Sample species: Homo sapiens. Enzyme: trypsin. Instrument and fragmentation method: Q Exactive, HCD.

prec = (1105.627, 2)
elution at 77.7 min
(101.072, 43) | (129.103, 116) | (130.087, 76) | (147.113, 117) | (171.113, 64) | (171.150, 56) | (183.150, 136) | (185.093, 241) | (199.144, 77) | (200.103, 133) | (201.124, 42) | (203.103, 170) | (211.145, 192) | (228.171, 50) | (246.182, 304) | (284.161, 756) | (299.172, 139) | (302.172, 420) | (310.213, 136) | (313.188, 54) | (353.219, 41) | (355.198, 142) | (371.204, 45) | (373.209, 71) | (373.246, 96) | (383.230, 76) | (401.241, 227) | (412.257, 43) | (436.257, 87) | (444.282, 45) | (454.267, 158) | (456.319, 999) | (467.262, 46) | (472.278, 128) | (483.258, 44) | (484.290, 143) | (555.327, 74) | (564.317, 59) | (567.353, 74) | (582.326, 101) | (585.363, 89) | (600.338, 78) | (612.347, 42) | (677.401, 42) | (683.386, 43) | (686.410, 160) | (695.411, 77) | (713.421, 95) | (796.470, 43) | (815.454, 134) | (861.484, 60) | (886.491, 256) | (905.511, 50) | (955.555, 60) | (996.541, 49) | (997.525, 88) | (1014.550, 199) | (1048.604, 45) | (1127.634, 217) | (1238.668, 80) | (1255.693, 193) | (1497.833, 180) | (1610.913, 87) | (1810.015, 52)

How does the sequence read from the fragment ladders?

The neutral mass calculated from the precursor m/z 1105.627 and charge 2+ is 2209.239 Da.

From a start of water plus a proton (19.018), the y ions read from the C-terminal end:
y1 147.113: +128.095 = K
y2 246.182: +99.069 = V
y4 456.319: +210.137 = tentatively L/I + P, order unknown
y5 585.363: +129.044 = E
y6 686.410: +101.047 = T
y7 815.454: +129.044 = E
y8 886.491: +71.037 = A
y9 1014.550: +128.059 = Q
y10 1127.634: +113.084 = L/I
y11 1255.693: +128.059 = Q
y? 1497.833: +242.140 = tentatively E + L/I, or K + N, order unknown
y? 1610.913: +113.080 = L/I
y? 1810.015: +199.102 = tentatively A + Q, order unknown
From the end of the y ladder to the whole peptide (MH+): 400.23 = an unassigned stretch

b series (read from the N-terminus; start 1.007, a proton):
b2 203.103: +202.096 = tentatively A + M, or T + T, order unknown
b3 302.172: +99.069 = V
b4 401.241: +99.069 = V
b5 472.278: +71.037 = A
b6 600.338: +128.060 = Q
b7 713.421: +113.083 = L/I
b? 955.555: +242.134 = tentatively E + L/I, or K + N, order unknown

Putting the steps together: <202.096>VVAQL<242.134>QLQAETE<210.137>VK. This is not a full sequence. Any L could be I.

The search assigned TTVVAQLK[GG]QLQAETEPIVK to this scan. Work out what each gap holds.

202.096 Da is TT, whose residues add up to 202.095.
242.134 Da is K[GG], whose residues add up to 242.138.
210.137 Da is PI, whose residues add up to 210.137.
The peptide's calculated mass is 2209.232 Da.

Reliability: 0.99
Peak identities:
101.07,immonium Q
129.10,y1-H2O
130.09,y1-NH3
147.11,y1
171.11,internal-VA
171.15,internal-VV-CO
183.15,internal-PI-CO
185.09,b2-H2O
199.14,internal-VV
200.10,internal-AQ
201.12,internal-TV
203.10,b2
211.15,internal-PI
228.17,y2-H2O
246.18,y2
284.16,b3-H2O
299.17,internal-VAQ
302.17,b3
310.21,internal-PIV
313.19,internal-AQL
371.20,internal-K[GG]Q
373.25,a4
383.23,b4-H2O
401.24,b4
412.26,internal-VAQL
444.28,a5
454.27,b5-H2O
456.32,y4
472.28,b5
484.29,internal-QLK[GG]
555.33,internal-AQLK[GG]
564.32,y10(2+)
567.35,y5-H2O
582.33,b6-H2O
585.36,y5
600.34,b6
612.35,internal-QLK[GG]Q
686.41,y6
695.41,b7-H2O
713.42,b7
815.45,y7
861.48,y14-NH3(2+)
886.49,y8
905.51,y15(2+)
955.56,b8
996.54,y9-H2O
997.53,y9-NH3
1014.55,y9
1127.63,y10
1238.67,y11-NH3
1255.69,y11
1497.83,y12
1610.91,y13
1810.02,y15